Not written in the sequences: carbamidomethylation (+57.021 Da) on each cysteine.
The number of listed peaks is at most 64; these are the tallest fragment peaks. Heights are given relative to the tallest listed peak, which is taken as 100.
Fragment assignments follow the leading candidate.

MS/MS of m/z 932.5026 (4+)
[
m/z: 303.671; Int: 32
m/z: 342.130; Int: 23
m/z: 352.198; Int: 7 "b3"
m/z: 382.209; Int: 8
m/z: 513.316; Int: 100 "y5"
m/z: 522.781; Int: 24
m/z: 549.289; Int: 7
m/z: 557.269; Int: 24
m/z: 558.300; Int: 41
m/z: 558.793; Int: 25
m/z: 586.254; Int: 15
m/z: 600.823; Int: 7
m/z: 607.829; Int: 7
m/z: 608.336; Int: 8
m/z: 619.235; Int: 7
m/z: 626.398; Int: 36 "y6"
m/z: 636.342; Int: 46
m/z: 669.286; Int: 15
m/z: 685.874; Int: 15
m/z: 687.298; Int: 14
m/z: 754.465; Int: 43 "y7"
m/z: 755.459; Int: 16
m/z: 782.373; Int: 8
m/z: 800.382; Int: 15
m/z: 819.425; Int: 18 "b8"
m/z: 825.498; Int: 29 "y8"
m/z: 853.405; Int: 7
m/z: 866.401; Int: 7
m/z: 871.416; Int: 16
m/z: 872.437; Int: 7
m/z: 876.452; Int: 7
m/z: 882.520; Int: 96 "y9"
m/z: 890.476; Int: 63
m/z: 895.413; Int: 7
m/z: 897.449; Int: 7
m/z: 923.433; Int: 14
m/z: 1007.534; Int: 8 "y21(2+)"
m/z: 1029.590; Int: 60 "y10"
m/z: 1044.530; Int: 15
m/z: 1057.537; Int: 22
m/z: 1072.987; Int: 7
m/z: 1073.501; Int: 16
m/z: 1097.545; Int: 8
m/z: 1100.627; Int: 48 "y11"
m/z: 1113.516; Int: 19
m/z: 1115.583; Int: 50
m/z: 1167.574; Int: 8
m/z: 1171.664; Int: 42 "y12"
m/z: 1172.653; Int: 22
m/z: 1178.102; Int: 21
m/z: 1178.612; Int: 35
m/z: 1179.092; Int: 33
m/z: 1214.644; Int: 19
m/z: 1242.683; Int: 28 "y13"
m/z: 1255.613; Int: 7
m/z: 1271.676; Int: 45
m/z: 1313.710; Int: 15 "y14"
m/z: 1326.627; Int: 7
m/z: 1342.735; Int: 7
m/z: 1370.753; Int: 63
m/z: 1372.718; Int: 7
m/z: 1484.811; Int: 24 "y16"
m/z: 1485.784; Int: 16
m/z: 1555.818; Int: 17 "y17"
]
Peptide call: TLHPAALDTPGAVSVPDAPFTLAGNAAAAFGAQLPAVAR - 90%
PTMs: none; Elemental formula: C168H264N46O50; Theoretical neutral mass: 3725.9529 Da; Precursor mass error: +7.6 ppm; Explained intensity: 38%; Source protein: tRNA threonylcarbamoyladenosine biosynthesis protein TsaB (WJ33_18560, A0A103RR99); Protein positions: 154-192; Precursor neutral mass: 3725.981 Da; Residues whose order the peaks leave open: T1-H3, P4-D8, T9-A18, P19-L22, G24-N25, P35-R39

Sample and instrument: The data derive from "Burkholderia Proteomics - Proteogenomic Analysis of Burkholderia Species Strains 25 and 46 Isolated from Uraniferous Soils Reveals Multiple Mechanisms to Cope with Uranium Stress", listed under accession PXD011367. The sample was taken from Burkholderia sp. H5.7(2011). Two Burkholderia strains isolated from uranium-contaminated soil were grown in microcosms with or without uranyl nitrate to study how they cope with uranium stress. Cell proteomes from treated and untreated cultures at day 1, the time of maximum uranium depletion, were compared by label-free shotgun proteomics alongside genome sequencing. Sample details: strain: SRS-46; genome: SAMN08567954; material: cells; treatment: untreated (no uranium); dose: 0 µM uranium; time: 1 day; medium: 4 M medium with 0.04% yeast extract. Digested with trypsin. What were the spectra measured on? Q Exactive.